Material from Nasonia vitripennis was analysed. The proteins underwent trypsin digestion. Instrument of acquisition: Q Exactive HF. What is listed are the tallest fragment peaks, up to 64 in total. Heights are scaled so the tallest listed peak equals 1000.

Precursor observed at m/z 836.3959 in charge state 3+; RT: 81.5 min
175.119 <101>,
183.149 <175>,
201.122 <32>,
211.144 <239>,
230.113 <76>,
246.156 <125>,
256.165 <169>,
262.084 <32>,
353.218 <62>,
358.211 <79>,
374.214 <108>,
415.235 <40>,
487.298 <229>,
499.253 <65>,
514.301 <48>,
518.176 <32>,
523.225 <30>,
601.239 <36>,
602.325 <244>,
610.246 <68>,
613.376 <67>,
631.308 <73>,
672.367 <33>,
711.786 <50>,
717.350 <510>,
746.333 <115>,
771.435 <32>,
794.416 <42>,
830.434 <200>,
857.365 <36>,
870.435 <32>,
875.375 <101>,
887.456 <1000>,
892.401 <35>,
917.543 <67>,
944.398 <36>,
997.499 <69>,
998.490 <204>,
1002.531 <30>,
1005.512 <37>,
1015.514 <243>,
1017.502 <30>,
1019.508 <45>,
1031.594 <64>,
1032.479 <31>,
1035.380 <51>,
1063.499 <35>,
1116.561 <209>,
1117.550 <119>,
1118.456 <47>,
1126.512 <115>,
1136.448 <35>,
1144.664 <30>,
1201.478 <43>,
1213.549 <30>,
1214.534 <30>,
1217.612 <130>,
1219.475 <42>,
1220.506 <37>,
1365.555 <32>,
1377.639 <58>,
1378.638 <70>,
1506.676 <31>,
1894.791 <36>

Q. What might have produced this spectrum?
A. GVVPLFGTDDEC(+57.02)TTQGLDDLQAR
Confidence: 0.99

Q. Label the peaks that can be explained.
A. 175.119 y1, 183.149 int. PL-CO, 211.144 int. PL, 230.113 int. TQ, 246.156 y2, 256.165 b3, 262.084 int. C(+57.02)T, 353.218 b4, 358.211 int. PLF, 374.214 y3, 415.235 int. PLFG, 487.298 y4, 499.253 y9-H2O 2+, 602.325 y5, 613.376 b6, 631.308 int. PLFGTD, 717.350 y6, 771.435 b8, 830.434 y7, 870.435 y8-NH3, 887.456 y8, 997.499 y9-H2O, 998.490 y9-NH3, 1015.514 y9, 1116.561 y10, 1126.512 y20 2+, 1217.612 y11, 1377.639 y12, 1378.638 y12 iso1, 1506.676 y13, 1894.791 y17